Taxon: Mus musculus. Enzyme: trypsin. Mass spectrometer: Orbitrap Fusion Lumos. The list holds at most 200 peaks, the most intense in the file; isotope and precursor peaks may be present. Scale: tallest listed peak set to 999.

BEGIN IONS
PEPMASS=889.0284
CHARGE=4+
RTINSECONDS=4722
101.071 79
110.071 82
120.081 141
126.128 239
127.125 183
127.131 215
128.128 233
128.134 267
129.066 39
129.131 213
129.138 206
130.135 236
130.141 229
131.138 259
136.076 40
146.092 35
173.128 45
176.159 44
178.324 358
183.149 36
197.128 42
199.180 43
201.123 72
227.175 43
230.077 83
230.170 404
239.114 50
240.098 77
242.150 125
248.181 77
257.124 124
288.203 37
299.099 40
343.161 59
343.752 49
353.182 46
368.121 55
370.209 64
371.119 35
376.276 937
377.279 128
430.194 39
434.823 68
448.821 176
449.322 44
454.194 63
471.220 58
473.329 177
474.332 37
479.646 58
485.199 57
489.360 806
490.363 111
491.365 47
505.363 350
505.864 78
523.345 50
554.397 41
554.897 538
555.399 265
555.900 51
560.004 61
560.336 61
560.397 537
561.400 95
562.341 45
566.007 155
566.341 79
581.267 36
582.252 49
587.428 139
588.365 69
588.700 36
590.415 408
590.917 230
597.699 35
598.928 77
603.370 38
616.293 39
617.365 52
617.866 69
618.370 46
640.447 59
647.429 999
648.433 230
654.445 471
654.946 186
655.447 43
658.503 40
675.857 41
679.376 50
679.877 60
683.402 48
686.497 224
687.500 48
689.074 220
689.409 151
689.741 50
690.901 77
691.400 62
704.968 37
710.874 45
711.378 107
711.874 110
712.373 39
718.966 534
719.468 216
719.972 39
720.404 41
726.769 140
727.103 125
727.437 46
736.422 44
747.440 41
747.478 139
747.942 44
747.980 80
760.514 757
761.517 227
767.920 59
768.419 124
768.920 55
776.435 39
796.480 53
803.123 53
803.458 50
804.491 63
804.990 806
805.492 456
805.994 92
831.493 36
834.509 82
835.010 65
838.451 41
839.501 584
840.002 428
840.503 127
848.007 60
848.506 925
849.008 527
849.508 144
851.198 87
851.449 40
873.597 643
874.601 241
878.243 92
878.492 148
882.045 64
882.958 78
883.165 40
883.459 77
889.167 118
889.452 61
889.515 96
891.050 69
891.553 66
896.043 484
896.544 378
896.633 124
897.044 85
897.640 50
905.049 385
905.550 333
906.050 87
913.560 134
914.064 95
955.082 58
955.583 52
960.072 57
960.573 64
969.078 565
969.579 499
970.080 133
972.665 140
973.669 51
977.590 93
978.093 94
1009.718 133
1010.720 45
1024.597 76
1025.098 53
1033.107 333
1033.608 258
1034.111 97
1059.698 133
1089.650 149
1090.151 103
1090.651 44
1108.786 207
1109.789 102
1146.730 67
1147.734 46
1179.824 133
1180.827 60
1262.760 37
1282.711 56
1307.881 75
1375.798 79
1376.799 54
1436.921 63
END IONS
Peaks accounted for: 376.276 is y1 | 489.360 is y2 | 560.397 is y3 | 647.429 is y4 | 760.514 is y5 | 873.597 is y6 | 972.665 is y7 | 1059.698 is y8 | 1146.730 is y9 | 1375.798 is y11 | 587.428 is b1 | 686.497 is b2 | 343.752 is b2++ | 896.633 is b4 | 448.821 is b4++ | 1009.718 is b5 | 505.363 is b5++ | 1108.786 is b6 | 554.897 is b6++ | 1179.824 is b7 | 590.415 is b7++ | 1307.881 is b8 | 654.445 is b8++ | 1436.921 is b9 | 718.966 is b9++ | 747.478 is b10++ | 804.990 is b11++ | 848.506 is b12++ | 905.049 is b13++ | 969.078 is b14++ | 1033.107 is b15++ | 1089.650 is b16++ | 796.480 is b11-NH3++ | 839.501 is b12-H2O++ | 896.043 is b13-H2O++ | 960.072 is b14-H2O++ | 1024.597 is b15-NH3++ | 1282.711 is b20-NH3++ | 658.503 is a2 | 173.128 is int(SL-CO) | 197.128 is int(VP) | 199.180 is int(IL-CO) | 201.123 is int(SL) | 227.175 is int(IL) | 230.077 is int(ND) | 242.150 is int(LQ) | 257.124 is int(QQ) | 343.161 is int(LND) | 370.209 is int(LQQ) | 430.194 is int(LNDS) | 471.220 is int(QLND) | 101.071 is imm Q | 230.170 is cleaved tag | 126.128 is reporter ion | 127.125 is reporter ion | 127.131 is reporter ion | 128.128 is reporter ion | 128.134 is reporter ion | 129.131 is reporter ion | 129.138 is reporter ion | 130.135 is reporter ion | 130.141 is reporter ion | 131.138 is reporter ion | 377.279 is y1 isotope | 449.322 is b4++ isotope | 490.363 is y2 isotope | 491.365 is y2 2nd isotope | 505.864 is b5++ isotope | 555.399 is b6++ isotope | 555.900 is b6++ 2nd isotope | 561.400 is y3 isotope | 590.917 is b7++ isotope | 648.433 is y4 isotope | 654.946 is b8++ isotope | 655.447 is b8++ 2nd isotope | 687.500 is b2 isotope | 719.468 is b9++ isotope | 719.972 is b9++ 2nd isotope | 747.980 is b10++ isotope | 761.517 is y5 isotope | 805.492 is b11++ isotope | 805.994 is b11++ 2nd isotope | 840.002 is b12-H2O++ isotope | 840.503 is b12-H2O++ 2nd isotope | 849.008 is b12++ isotope | 849.508 is b12++ 2nd isotope | 874.601 is y6 isotope | 896.544 is b13-H2O++ isotope | 897.044 is b13-H2O++ 2nd isotope | 897.640 is b4 isotope | 905.550 is b13++ isotope | 906.050 is b13++ 2nd isotope | 960.573 is b14-H2O++ isotope | 969.579 is b14++ isotope | 970.080 is b14++ 2nd isotope | 973.669 is y7 isotope | 1010.720 is b5 isotope | 1025.098 is b15-NH3++ isotope | 1033.608 is b15++ isotope | 1034.111 is b15++ 2nd isotope | 1090.151 is b16++ isotope | 1090.651 is b16++ 2nd isotope | 1109.789 is b6 isotope | 1147.734 is y9 isotope | 1180.827 is b7 isotope | 1376.799 is y11 isotope
Peptide candidates:
1. (tmt)-K(tmt)VPILVAQEGDSLQQLNDSSVIISALK(tmt) - near certain, 99%
Monoisotopic mass: 3552.0747 Da
Share of listed intensity explained: 78%
Source protein: Prostaglandin E synthase 2 (Ptges2, Q8BWM0)
Protein positions: 146-172
Taxon: Mus musculus